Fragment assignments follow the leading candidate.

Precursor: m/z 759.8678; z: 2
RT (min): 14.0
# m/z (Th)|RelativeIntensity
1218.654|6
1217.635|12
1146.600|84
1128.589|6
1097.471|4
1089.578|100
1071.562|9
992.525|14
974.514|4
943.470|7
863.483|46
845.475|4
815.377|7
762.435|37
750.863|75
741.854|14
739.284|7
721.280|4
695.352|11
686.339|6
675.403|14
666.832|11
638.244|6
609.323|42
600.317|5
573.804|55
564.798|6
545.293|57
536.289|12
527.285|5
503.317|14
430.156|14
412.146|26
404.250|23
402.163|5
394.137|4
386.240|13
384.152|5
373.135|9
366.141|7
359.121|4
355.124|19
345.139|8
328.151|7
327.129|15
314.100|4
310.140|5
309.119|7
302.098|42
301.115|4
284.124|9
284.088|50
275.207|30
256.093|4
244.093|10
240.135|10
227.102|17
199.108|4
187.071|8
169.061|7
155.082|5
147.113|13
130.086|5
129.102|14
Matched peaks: 147.113 y(1) +K, 275.207 y(2) +K, 404.250 y(3) +E, 503.317 y(4) +V, 675.403 y(6) +TA, 762.435 y(7) +S, 863.483 y(8) +T, 992.525 y(9) +E, 1089.578 y(10) +P, 545.293 y(10) 2+, 1146.600 y(11) +G, 573.804 y(11) 2+, 1217.635 y(12) +A, 609.323 y(12) 2+, 666.832 y(13) 2+ +D, 695.352 y(14) 2+ +G, 187.071 b(2) +EG, 302.098 b(3) +D, 373.135 b(4) +A, 430.156 b(5) +G, 129.102 y(1)-H2O, 130.086 y(1)-NH3, 386.240 y(3)-H2O, 845.475 y(8)-H2O, 974.514 y(9)-H2O, 1071.562 y(10)-H2O, 536.289 y(10)-H2O 2+, 1128.589 y(11)-H2O, 564.798 y(11)-H2O 2+, 600.317 y(12)-H2O 2+, 686.339 y(14)-H2O 2+, 169.061 b(2)-H2O, 284.088 b(3)-H2O, 355.124 b(4)-H2O, 412.146 b(5)-H2O, 638.244 b(7)-H2O, 739.284 b(8)-H2O, 1097.471 b(12)-H2O, 345.139 a(4), 402.163 a(5), 750.863 precursor-H2O 2+, 155.082 internal GP, 199.108 internal PE-CO, 227.102 internal PE, 244.093 internal GDA, 284.124 internal GPE, 301.115 internal GDAG, 310.140 internal PET-H2O, 328.151 internal PET
First choice: EGDAGPETSTAVEKK
How sure: 0.99
Could also be: none
Modifications: none | Chemical formula: C62H103N17O27 | Calculated monoisotopic mass: 1517.7209 Da | Cleavages seen: 13 of 14 | Measured neutral mass: 1517.721 Da | Stretches of unproven order: T10-A11

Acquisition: Note that fragmentation was by HCD. Material: synthetic peptides.